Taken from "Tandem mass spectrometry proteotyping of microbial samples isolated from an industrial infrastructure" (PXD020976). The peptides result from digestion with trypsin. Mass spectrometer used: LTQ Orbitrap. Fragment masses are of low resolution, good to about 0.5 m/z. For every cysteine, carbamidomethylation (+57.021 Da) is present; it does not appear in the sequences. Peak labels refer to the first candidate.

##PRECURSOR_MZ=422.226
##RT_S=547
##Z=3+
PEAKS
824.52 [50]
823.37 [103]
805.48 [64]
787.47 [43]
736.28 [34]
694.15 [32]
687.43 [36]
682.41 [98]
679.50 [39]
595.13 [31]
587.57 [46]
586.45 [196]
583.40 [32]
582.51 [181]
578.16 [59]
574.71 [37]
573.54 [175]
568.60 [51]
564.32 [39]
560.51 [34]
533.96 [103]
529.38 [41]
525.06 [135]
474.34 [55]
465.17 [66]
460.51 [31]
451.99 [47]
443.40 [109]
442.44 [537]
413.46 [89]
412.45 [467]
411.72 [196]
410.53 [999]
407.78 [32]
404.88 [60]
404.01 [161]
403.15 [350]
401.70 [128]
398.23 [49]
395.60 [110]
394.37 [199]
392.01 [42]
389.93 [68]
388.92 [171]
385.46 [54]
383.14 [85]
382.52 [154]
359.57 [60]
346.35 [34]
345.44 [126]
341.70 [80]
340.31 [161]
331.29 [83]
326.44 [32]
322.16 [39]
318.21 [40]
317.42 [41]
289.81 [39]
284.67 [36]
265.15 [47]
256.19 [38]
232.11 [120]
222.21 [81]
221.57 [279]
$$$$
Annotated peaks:
  232.11 y(2)+ +GR
  345.44 y(3)+ +I
  442.44 y(4)+ +P
  529.38 y(5)+ +S
  586.45 y(6)+ +G
  687.43 y(7)+ +T
  533.96 y(10)++ +EHL
  582.51 y(11)++ +P
  388.92 y(11)+++
  465.17 b(4)+
  679.50 b(6)+ +LT
  340.31 b(6)++
  823.37 b(8)+ +GS
  412.45 b(8)++
  525.06 y(10)-H2O++
  573.54 y(11)-H2O++
  331.29 b(6)-H2O++
  403.15 b(8)-H2O++
  443.40 y(4)+ isotope
  587.57 y(6)+ isotope
  824.52 b(8)+ isotope
Top hit: TPEHLTGSPIGR (high)
Mods: none; Theoretical neutral mass: 1263.6571 Da; Matched intensity: 45%; Bonds covered: 9 of 11; Stretches of unproven order: E3-H4, G11-R12